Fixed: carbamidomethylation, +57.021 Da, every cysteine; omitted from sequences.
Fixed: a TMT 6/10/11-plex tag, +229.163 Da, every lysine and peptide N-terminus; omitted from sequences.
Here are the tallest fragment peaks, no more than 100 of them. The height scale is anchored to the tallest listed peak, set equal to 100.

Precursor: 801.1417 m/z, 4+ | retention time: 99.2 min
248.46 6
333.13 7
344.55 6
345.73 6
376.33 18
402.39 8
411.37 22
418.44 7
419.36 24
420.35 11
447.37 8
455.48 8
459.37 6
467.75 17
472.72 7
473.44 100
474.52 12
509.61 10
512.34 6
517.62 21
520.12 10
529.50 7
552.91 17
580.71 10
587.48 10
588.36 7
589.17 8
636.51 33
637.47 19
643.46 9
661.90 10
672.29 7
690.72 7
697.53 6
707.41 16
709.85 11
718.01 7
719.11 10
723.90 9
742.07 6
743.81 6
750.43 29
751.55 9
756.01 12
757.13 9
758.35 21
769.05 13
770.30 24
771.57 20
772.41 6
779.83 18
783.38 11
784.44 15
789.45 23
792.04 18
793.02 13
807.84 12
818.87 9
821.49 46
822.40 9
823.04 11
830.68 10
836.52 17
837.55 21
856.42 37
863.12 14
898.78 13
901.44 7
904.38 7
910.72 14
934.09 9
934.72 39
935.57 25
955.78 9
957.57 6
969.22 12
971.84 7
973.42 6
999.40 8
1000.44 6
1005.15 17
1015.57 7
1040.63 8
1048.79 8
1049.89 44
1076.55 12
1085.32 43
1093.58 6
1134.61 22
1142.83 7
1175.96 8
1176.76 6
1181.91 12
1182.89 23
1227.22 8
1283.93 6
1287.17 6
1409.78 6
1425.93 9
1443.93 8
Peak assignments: none
Putative peptide: no confident match
Neutral mass: 3200.538 Da

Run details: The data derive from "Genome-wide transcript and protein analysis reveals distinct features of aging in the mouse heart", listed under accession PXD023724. Organism of origin: Mus musculus. Conditions of this sample: strain: Diversity Outbred; material: heart; mixed in run: 10 mice of ages 6, 12 and 18 months, both sexes. Peptides were produced with trypsin as the protease. Spectra were recorded on Orbitrap Fusion using CID fragmentation. Fragment m/z values are accurate only to about 0.5.